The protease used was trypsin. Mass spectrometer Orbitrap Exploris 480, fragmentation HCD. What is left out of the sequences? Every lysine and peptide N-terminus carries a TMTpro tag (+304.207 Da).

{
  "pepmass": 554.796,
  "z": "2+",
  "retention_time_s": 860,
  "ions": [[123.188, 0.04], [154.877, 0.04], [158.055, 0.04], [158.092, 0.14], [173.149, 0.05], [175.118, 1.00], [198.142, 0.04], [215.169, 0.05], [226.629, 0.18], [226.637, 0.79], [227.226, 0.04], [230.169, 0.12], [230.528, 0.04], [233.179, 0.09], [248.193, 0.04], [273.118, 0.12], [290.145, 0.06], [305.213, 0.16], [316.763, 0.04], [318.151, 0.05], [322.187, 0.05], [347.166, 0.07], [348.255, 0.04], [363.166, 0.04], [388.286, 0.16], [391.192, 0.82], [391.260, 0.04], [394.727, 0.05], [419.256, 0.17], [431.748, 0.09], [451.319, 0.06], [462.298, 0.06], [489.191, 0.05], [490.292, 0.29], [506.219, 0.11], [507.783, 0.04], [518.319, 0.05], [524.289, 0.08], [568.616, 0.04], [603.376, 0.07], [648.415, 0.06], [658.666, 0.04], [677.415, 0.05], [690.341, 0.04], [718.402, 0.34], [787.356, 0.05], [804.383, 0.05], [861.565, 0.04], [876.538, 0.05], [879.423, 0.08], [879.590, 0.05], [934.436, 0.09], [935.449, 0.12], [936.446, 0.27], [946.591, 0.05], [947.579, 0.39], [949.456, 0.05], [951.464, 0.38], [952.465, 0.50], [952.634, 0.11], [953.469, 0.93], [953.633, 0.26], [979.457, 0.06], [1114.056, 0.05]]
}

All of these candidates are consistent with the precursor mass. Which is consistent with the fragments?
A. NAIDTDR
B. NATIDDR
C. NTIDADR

A (NAIDTDR).

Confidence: firm
Peak annotations:
  158.092 y1-17
  175.118 y1
  273.118 y2-17
  290.145 y2
  305.213 whole tag
  391.192 y3
  391.260 a1
  419.256 b1
  462.298 a2
  489.191 y4-17
  490.292 b2
  506.219 y4
  603.376 b3
  690.341 y6
  718.402 b4